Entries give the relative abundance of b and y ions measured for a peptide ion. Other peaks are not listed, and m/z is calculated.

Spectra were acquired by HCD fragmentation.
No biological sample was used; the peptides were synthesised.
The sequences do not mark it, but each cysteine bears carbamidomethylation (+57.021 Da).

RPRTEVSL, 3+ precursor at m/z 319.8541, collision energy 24
	132.102 | 187 y1
	205.635 | 4 b3++
	219.134 | 62 y2
	254.161 | 4 b2
	256.159 | 12 b4++
	320.680 | 578 b5++
	370.214 | 327 b6++
	413.730 | 999 b7++
	640.353 | 5 b5
	739.421 | 27 b6

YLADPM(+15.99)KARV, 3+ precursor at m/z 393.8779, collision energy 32
	118.086 | 9 y1
	237.163 | 5 y4++
	274.187 | 27 y2
	277.155 | 82 b2
	310.681 | 72 y5++
	345.224 | 125 y3
	348.192 | 13 b3
	359.207 | 999 y6++
	416.721 | 62 y7++
	452.239 | 91 y8++
	463.219 | 15 b4
	473.319 | 321 y4
	508.781 | 49 y9++
	620.355 | 132 y5
	717.408 | 222 y6
	832.435 | 30 y7
	903.472 | 18 y8

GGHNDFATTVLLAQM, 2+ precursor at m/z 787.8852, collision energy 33
	150.058 | 167 y1
	252.109 | 83 b3
	278.117 | 640 y2
	349.154 | 209 y3
	350.146 | 41 b7++
	366.152 | 74 b4
	451.194 | 222 b9++
	462.238 | 58 y4
	481.179 | 180 b5
	500.728 | 433 b10++
	557.270 | 322 b11++
	575.322 | 64 y5
	613.812 | 48 b12++
	628.247 | 252 b6
	699.284 | 439 b7
	800.332 | 209 b8
	901.380 | 424 b9
	1000.448 | 895 b10
	1113.532 | 999 b11
	1209.618 | 54 y11
	1226.616 | 320 b12
	1297.654 | 246 b13

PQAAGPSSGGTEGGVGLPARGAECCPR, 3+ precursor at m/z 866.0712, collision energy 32
	175.119 | 22 y1
	226.119 | 999 b2
	272.172 | 45 y2
	297.156 | 835 b3
	368.193 | 331 b4
	425.214 | 135 b5
	432.202 | 17 y3
	522.267 | 15 b6
	587.266 | 73 y10++
	592.233 | 74 y4
	609.299 | 29 b7
	643.808 | 13 y11++
	672.319 | 43 y12++
	696.331 | 18 b8
	721.853 | 12 y13++
	750.364 | 27 y14++
	778.875 | 210 y15++
	810.374 | 18 b10
	843.396 | 60 y16++
	849.334 | 44 y7
	893.920 | 39 y17++
	922.431 | 103 y18++
	950.941 | 315 y19++
	994.457 | 262 y20++
	1037.973 | 144 y21++
	1086.500 | 746 y22++
	1115.010 | 983 y23++
	1150.529 | 569 y24++
	1186.047 | 855 y25++
	1250.077 | 59 y26++

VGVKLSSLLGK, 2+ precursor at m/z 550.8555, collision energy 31
	147.113 | 278 y1
	157.097 | 129 b2
	204.134 | 841 y2
	256.166 | 94 b3
	317.218 | 285 y3
	384.261 | 86 b4
	423.276 | 532 y8++
	430.302 | 52 y4
	472.811 | 214 y9++
	497.345 | 204 b5
	501.321 | 729 y10++
	517.334 | 119 y5
	584.377 | 69 b6
	604.366 | 577 y6
	671.409 | 107 b7
	717.451 | 999 y7
	784.493 | 373 b8
	845.545 | 560 y8
	897.577 | 237 b9
	944.614 | 64 y9
	954.598 | 74 b10
	1001.635 | 125 y10

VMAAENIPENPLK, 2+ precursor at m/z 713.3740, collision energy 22
	147.113 | 42 y1
	231.116 | 195 b2
	260.197 | 7 y2
	302.153 | 144 b3
	357.250 | 100 y3
	373.190 | 81 b4
	502.233 | 65 b5
	527.282 | 14 y9++
	562.801 | 7 y10++
	598.320 | 75 y11++
	600.335 | 19 y5
	616.276 | 73 b6
	663.840 | 67 y12++
	697.388 | 999 y6
	729.360 | 337 b7
	810.472 | 107 y7
	826.413 | 5 b8
	924.515 | 189 y8
	955.455 | 11 b9
	1053.557 | 140 y9
	1069.498 | 29 b10
	1124.595 | 119 y10
	1195.632 | 207 y11
	1279.635 | 10 b12

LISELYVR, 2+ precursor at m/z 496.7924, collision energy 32
	175.119 | 45 y1
	227.175 | 93 b2
	274.187 | 13 y2
	314.207 | 10 b3
	437.251 | 52 y3
	443.250 | 5 b4
	550.335 | 119 y4
	679.377 | 66 y5
	766.409 | 999 y6
	879.493 | 73 y7

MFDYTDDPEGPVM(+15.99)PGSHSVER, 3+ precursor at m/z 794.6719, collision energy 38
	175.119 | 229 y1
	202.119 | 46 y3++
	279.116 | 128 b2
	304.162 | 43 y2
	314.164 | 21 y5++
	394.143 | 356 b3
	403.230 | 33 y3
	434.717 | 107 y8++
	490.262 | 116 y4
	508.235 | 66 y9++
	606.296 | 48 y11++
	627.321 | 99 y5
	634.806 | 88 y12++
	714.353 | 62 y6
	747.854 | 68 y14++
	771.374 | 103 y7
	868.427 | 999 y8
	1015.463 | 106 y9
	1211.584 | 33 y11
	1268.605 | 62 y12
	1397.648 | 21 y13

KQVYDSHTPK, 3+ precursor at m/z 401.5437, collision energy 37
	147.113 | 788 y1
	241.640 | 120 y4++
	244.166 | 999 y2
	257.161 | 92 b2
	345.213 | 449 y3
	356.229 | 264 b3
	569.304 | 93 y5
	684.331 | 168 y6
	847.394 | 115 y7

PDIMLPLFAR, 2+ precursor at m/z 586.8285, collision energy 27
	175.119 | 21 y1
	213.087 | 482 b2
	246.156 | 12 y2
	302.184 | 8 y5++
	326.171 | 433 b3
	358.726 | 6 y6++
	393.224 | 18 y3
	457.212 | 267 b4
	480.789 | 3 y8++
	506.309 | 16 y4
	570.296 | 174 b5
	603.361 | 999 y5
	667.348 | 10 b6
	716.445 | 361 y6
	780.432 | 5 b7
	847.486 | 455 y7
	927.501 | 1 b8
	960.570 | 252 y8
	998.538 | 2 b9
	1075.597 | 164 y9

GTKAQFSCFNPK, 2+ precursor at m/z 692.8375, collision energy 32
	147.113 | 120 y1
	159.076 | 76 b2
	244.166 | 999 y2
	287.171 | 131 b3
	358.208 | 858 y3
	486.267 | 171 b5
	505.277 | 122 y4
	613.803 | 438 y10++
	633.336 | 92 b6
	664.327 | 72 y11++
	665.308 | 183 y5
	720.367 | 35 b7
	752.340 | 585 y6
	880.398 | 41 b8
	899.408 | 768 y7
	1027.467 | 604 y8
	1098.504 | 926 y9
	1141.510 | 166 b10
	1226.599 | 58 y10

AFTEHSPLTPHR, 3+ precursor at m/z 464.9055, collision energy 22
	175.119 | 30 y1
	205.119 | 200 y3++
	219.113 | 180 b2
	255.643 | 55 y4++
	312.178 | 25 y2
	312.185 | 25 y5++
	320.160 | 12 b3
	360.711 | 37 y6++
	385.677 | 38 b7++
	404.227 | 9 y7++
	409.231 | 587 y3
	442.219 | 55 b8++
	472.757 | 128 y8++
	492.743 | 161 b9++
	510.278 | 207 y4
	537.278 | 57 y9++
	586.262 | 11 b5
	587.802 | 999 y10++
	623.362 | 14 y5
	661.336 | 163 y11++
	673.294 | 32 b6
	720.415 | 95 y6
	807.447 | 40 y7
	883.431 | 126 b8
	984.479 | 39 b9

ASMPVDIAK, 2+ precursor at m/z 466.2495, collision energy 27
	147.113 | 35 y1
	159.076 | 72 b2
	218.150 | 20 y2
	290.117 | 9 b3
	321.695 | 259 y6++
	331.234 | 32 y3
	387.215 | 150 y7++
	446.261 | 40 y4
	545.329 | 39 y5
	642.382 | 999 y6
	773.423 | 145 y7
	860.455 | 44 y8

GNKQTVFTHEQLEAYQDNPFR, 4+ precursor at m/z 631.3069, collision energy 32
	172.072 | 20 b2
	175.119 | 200 y1
	210.124 | 132 y3++
	267.145 | 17 y4++
	300.167 | 53 b3
	322.187 | 107 y2
	388.688 | 34 y6++
	419.240 | 797 y3
	424.211 | 25 b11+++
	428.225 | 88 b4
	470.220 | 39 y7++
	529.273 | 71 b5
	533.283 | 658 y4
	571.783 | 66 b10++
	625.639 | 15 b16+++
	626.801 | 61 y10++
	628.341 | 96 b6
	632.295 | 22 y15+++
	635.812 | 390 b11++
	648.310 | 999 y5
	692.354 | 400 b12++
	756.876 | 510 b13++
	776.369 | 560 y6
	784.385 | 143 y19+++
	792.394 | 711 b14++
	873.926 | 81 b15++
	876.457 | 24 b8
	937.955 | 19 b16++
	939.432 | 107 y7
	995.469 | 51 b17++
	1010.469 | 61 y8
	1013.516 | 33 b9
	1142.559 | 32 b10
	1270.617 | 34 b11
	1512.744 | 12 b13
	1583.781 | 13 b14